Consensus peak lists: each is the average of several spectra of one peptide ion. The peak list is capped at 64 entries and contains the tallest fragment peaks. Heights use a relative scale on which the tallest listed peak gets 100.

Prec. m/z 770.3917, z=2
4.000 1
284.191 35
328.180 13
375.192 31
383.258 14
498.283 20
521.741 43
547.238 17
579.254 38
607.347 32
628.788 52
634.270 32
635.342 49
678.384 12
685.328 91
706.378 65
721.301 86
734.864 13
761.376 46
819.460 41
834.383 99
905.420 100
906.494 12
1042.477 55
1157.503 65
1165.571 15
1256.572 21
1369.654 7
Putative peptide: AVLVDHALSSGDAER (prob. 99%)
Matched intensity: 100%
Backbone bonds with an ion: 11 of 14
Labelled peaks: y3 (375.192), y5 (547.238), y6 (634.270), y7 (721.301), y8 (834.383), y9 (905.420), y10 (1042.477), y10²⁺ (521.741), y11 (1157.503), y11²⁺ (579.254), y12 (1256.572), y12²⁺ (628.788), y13 (1369.654), y13²⁺ (685.328), y14²⁺ (734.864), b3 (284.191), b4 (383.258), b5 (498.283), b6 (635.342), b7 (706.378), b8 (819.460), b9 (906.494), b12 (1165.571), a6 (607.347), a7 (678.384), p-H2O²⁺ (761.376), internal-LVD (328.180)

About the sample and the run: The sample derives from Zea mays. Precursor fragmentation: CID.